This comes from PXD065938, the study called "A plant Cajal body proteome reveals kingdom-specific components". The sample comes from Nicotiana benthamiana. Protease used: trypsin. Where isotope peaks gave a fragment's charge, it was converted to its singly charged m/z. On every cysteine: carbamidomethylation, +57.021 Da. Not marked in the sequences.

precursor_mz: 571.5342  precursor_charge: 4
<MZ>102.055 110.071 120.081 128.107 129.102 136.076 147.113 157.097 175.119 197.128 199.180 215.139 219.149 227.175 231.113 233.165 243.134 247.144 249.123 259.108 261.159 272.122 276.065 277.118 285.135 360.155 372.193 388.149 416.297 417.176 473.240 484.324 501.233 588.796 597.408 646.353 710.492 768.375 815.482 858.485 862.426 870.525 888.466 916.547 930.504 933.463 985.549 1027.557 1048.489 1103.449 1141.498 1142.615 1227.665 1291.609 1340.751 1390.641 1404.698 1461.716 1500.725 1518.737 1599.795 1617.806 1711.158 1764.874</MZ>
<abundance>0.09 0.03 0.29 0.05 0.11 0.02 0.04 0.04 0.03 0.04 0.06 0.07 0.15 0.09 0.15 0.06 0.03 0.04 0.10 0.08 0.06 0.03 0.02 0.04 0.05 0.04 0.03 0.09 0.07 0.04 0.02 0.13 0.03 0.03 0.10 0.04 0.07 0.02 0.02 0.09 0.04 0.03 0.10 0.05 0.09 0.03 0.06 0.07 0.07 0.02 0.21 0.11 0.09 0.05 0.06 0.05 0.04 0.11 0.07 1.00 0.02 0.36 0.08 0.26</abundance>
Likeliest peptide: EFEIFVGGLDKDATDDDLRK
Estimated confidence: 99%
Modified residues: none; Elemental formula: C100H155N25O36; Mass error: +0.5 ppm; Matched intensity: 62%; Precursor neutral mass: 2282.108 Da; Order taken from the database: E1-F2, E3-I4, T14-D15, L18-R19
Fragment ions: y14 (1518.74); y15 (1617.81); immonium F (120.08); y16 (1764.87); int(FV-CO) (219.15); y1-H2O (129.10); y13 (1461.72); a2 (249.12); b3-H2O (388.15); a1 (102.06); b2-H2O (259.11); y14-H2O (1500.73); y3 (416.30); y9 (1048.49); int(EI-CO) (215.14); int(IF) (261.16); int(IF-CO) (233.17); y11 (1291.61); int(FV) (247.14); y7 (862.43); int(VG) (157.10); b2 (277.12); y1 (147.11); y5 (646.35); y12 (1404.70); y8 (933.46); b4-H2O (501.23); int(EI) (243.13); y10++ (588.80); y15-H2O (1599.80)